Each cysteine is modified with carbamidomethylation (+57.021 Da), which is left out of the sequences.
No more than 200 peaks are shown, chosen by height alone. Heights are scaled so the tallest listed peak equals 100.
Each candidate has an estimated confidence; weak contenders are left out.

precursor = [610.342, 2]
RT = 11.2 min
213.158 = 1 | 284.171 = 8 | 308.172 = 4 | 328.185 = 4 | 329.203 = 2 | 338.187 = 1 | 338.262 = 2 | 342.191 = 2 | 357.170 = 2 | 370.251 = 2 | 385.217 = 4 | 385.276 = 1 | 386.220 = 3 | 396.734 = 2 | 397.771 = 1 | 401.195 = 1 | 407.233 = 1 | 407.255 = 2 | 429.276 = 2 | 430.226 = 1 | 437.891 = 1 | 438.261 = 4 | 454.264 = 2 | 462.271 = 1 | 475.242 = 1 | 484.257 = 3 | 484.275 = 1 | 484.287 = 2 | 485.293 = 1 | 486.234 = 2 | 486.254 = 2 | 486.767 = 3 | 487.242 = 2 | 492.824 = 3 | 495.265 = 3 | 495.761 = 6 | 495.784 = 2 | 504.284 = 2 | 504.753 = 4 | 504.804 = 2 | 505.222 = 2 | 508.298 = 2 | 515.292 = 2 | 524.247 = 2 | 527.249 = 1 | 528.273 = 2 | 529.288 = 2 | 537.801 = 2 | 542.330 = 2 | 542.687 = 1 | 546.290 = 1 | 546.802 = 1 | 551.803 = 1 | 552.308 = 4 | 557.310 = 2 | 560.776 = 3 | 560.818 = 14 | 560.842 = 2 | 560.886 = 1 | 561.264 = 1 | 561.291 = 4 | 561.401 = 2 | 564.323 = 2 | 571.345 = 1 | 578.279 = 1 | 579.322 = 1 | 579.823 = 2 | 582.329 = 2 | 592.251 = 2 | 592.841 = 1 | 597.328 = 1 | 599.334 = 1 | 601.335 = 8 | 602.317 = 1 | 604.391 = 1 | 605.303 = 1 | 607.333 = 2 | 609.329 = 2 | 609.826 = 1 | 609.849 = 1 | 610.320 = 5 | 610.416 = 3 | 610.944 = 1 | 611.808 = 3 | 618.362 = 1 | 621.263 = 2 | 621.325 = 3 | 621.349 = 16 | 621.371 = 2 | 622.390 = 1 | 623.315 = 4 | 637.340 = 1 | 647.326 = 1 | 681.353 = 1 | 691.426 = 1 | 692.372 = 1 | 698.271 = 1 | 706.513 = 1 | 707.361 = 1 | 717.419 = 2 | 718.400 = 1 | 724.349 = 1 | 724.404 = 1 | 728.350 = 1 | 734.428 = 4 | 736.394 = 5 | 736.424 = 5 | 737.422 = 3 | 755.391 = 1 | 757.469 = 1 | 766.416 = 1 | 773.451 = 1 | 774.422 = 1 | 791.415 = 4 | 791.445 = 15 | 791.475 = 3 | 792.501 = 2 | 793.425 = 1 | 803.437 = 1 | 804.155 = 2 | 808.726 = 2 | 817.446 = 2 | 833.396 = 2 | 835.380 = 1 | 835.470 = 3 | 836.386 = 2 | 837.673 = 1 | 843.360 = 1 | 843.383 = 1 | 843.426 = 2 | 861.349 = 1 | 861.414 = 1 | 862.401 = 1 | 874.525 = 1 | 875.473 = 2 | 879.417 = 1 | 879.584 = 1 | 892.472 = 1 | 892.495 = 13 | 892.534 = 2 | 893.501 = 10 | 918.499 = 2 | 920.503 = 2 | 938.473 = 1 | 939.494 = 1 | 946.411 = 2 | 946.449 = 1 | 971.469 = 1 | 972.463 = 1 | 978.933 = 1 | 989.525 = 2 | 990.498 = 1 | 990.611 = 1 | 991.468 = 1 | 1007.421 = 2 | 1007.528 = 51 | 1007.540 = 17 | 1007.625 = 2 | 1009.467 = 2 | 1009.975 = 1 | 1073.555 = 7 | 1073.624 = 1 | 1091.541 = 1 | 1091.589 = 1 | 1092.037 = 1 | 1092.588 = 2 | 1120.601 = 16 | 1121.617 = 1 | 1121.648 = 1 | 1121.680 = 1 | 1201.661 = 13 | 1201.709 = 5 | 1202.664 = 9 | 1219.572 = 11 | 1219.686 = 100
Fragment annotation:
284.171 y(2) +HK
385.217 y(3) +T
484.287 y(4) +V
621.349 y(5) +H
734.428 y(6) +I
791.445 y(7) +G
892.495 y(8) +T
1007.528 y(9) +D
1120.601 y(10) +I
213.158 b(2) +VI
328.185 b(3) +D
486.254 b(5) +TG
599.334 b(6) +I
736.394 b(7) +H
835.470 b(8) +V
1073.555 b(10) +TH
773.451 y(7)-H2O
774.422 y(7)-NH3
875.473 y(8)-NH3
989.525 y(9)-H2O
990.498 y(9)-NH3
495.265 y(9)-H2O++
495.761 y(9)-NH3++
551.803 y(10)-H2O++
817.446 b(8)-H2O
918.499 b(9)-H2O
528.273 b(10)-H2O++
571.345 a(6)
601.335 prec-H2O++
308.172 internal GIH
475.242 internal HVTH
485.293 y(4) isotope
893.501 y(8) isotope
Top candidate: VIDTGIHVTHK (prob. 0.99)
Elemental formula: C54H90N16O16; Theoretical neutral mass: 1218.6721 Da; Intensity explained: 34%; Bonds covered: 10 of 10; Measured neutral mass: 1218.669 Da

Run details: The protein sample was treated with trypsin for digestion. Instrument = autoflex; fragmentation = CID.